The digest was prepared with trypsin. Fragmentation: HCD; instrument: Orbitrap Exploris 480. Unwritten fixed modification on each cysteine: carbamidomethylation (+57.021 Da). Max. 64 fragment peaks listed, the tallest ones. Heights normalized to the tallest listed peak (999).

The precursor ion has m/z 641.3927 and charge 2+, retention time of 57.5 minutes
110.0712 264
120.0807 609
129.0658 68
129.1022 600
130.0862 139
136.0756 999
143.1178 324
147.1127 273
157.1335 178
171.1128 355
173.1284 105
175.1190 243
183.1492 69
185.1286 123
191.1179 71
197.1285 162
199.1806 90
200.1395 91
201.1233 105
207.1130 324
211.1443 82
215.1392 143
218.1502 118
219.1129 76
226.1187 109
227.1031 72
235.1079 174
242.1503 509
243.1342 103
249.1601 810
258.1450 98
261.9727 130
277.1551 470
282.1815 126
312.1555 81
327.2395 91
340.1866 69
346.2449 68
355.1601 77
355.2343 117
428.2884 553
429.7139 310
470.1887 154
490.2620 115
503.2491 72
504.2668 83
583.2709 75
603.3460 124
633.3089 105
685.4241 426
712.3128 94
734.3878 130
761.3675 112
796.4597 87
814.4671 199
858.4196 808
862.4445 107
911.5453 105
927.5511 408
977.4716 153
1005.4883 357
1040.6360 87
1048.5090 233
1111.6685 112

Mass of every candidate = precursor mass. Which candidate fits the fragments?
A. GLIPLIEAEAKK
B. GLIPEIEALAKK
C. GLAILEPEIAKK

Option C. Ion types: b and y; matched: 4 for A, 4 for B and 10 for C.

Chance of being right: 0.95
Peak labels: y1 (147.11); y3 (346.24); y6 (685.42); y7 (814.47); y8 (927.55); y9 (1040.64); y10 (1111.67); b2 (171.11); b3 (242.15); b4 (355.23); y1-H2O (129.10); y1-NH3 (130.09); y7-H2O (796.46); a2 (143.12); a4 (327.24); internal LEP (340.19)